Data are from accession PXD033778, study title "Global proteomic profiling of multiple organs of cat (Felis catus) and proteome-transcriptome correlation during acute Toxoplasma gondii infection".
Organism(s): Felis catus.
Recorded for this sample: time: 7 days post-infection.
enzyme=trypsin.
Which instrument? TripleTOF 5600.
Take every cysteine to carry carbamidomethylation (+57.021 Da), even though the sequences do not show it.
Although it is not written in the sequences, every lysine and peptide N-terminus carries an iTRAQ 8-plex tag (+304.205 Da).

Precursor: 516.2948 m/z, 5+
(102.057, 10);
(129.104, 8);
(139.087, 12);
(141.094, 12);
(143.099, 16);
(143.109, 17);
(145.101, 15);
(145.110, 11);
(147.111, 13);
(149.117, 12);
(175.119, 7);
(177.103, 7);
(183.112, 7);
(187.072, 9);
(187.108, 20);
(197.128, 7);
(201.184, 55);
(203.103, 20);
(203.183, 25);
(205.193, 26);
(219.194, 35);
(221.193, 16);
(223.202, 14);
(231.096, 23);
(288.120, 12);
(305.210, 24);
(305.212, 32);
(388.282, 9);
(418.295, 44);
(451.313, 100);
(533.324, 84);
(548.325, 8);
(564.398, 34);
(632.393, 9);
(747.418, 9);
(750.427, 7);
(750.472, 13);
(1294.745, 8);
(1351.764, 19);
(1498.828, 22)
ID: IDVDKDGFVTEGELK
Probability: 0.99
Next best: none in contention
Mods: only the fixed ones | Chemical formula: C94[13C]21H189N26[15N]3O36 | Error: -3.5 ppm | Share of listed intensity explained: 53% | Protein: EF-hand domain-containing protein (CALU, A0ABI7WYV3) | Position in protein: 80-94 | Organism: Felis catus | Order not fixed by the main ion series: K5-D6, V9-E11, G12-E13
Peaks accounted for:
m/z 187.072: int EG
m/z 203.103: int TE-CO
m/z 231.096: int TE
m/z 288.120: int TEG
m/z 305.212: intact tag
m/z 418.295: b1
m/z 451.313: y1
m/z 533.324: b2
m/z 564.398: y2
m/z 632.393: b3
m/z 747.418: b4
m/z 750.472: y4
m/z 1294.745: b6
m/z 1351.764: b7
m/z 1498.828: b8